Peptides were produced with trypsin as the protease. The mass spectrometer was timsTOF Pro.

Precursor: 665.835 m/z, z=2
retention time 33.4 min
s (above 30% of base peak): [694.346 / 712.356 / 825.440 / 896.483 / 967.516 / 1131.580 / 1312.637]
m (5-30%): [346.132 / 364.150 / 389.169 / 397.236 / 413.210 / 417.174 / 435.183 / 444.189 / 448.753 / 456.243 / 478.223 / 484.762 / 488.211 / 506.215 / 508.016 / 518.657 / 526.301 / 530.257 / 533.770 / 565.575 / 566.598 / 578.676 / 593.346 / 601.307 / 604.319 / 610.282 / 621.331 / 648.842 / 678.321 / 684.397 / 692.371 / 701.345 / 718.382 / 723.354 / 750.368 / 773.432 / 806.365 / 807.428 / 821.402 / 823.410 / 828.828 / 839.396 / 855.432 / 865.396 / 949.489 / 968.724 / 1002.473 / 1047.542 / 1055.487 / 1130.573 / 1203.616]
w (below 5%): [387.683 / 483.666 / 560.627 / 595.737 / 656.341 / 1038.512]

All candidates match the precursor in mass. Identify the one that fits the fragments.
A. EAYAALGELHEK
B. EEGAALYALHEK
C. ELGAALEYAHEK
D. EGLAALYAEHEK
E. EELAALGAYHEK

A: EAYAALGELHEK. Compare the matched b and y ions: 11 for A, 3 for B, 2 for C, 3 for D and 2 for E.

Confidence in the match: confident
Fragment matches:
413.210 → y3+
526.301 → y4+
712.356 → y6+
825.440 → y7+
896.483 → y8+
967.516 → y9+
1130.573 → y10+
601.307 → y11++
364.150 → b3+
435.183 → b4+
506.215 → b5+
1055.487 → b10+
694.346 → y6-H2O+
807.428 → y7-H2O+
949.489 → y9-H2O+
346.132 → b3-H2O+
417.174 → b4-H2O+
488.211 → b5-H2O+
478.223 → a5+